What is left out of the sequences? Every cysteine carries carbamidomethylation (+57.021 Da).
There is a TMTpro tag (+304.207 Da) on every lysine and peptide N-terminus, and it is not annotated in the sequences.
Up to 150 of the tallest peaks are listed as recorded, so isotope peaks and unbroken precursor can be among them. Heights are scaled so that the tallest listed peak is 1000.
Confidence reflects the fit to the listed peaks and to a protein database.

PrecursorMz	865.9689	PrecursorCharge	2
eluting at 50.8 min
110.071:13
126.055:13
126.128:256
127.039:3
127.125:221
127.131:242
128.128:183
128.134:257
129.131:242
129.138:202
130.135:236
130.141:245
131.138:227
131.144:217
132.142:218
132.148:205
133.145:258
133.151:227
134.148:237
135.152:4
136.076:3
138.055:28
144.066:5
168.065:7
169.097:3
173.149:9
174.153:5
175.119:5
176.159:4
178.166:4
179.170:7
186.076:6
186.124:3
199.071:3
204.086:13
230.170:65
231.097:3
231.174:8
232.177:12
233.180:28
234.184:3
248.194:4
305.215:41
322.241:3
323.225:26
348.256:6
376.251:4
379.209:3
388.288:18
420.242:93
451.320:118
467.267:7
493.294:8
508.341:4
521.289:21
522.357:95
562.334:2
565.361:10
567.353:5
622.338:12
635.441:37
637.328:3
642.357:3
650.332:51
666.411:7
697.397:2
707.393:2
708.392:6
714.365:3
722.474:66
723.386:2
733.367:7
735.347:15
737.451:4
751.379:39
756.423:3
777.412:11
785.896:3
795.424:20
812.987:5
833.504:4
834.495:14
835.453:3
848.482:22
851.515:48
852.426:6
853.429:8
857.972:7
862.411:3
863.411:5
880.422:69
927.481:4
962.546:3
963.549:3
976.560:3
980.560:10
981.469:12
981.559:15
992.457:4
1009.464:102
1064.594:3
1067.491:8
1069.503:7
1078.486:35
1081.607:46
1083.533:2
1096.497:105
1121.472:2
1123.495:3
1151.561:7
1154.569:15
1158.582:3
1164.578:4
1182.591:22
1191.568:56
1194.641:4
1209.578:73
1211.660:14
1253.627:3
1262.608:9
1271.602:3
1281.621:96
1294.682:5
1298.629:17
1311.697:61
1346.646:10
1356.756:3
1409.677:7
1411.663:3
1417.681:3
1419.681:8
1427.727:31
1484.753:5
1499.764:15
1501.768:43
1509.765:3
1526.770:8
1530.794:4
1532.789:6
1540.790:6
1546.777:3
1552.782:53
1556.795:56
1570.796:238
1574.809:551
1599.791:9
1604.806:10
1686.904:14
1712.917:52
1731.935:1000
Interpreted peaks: reporter 126.128 | reporter 127.125 | reporter 127.131 | reporter 128.128 | reporter 128.134 | reporter 129.131 | reporter 129.138 | reporter 130.135 | reporter 130.141 | reporter 131.138 | reporter 131.144 | reporter 132.142 | reporter 132.148 | reporter 133.145 | reporter 133.151 | reporter 134.148 | reporter 135.152 | tag ion 305.215 | b1 420.242 | y1 451.320 | a2 493.294 | b2 521.289 | y2 522.357 | a3 622.338 | y3 635.441 | b3 650.332 | y4 722.474 | a4 723.386 | b4-H2O 733.367 | b4 751.379 | y5-H2O 833.504 | y5-NH3 834.495 | y5 851.515 | a5 852.426 | b5-H2O 862.411 | b5 880.422 | y6-H2O 962.546 | y6-H2O M+1 963.549 | y6 980.560 | a6 981.469 | b6 1009.464 | b7-H2O 1078.486 | y7 1081.607 | b7 1096.497 | b8-H2O 1191.568 | b8 1209.578 | b9-H2O 1262.608 | y9 1311.697
Candidate peptides:
1. N[+0.9840]TETEESLAK, probability 99%
Calculated monoisotopic mass: 1729.9231 Da | Source protein: Guanylate kinase (Guk1, A6HEY0) | Neutral mass: 1729.923 Da | Residues whose order the peaks leave open: none

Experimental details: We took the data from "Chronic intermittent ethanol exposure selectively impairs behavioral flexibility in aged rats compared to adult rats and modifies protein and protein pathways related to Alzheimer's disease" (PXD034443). Taxon: Rattus norvegicus. Experimental condition: material: hippocampus; time: young adult (8 weeks old at start); tmt mix: ethanol gavage and water gavage rats; fraction: 9. Digestion: trypsin. Run on Q Exactive HF.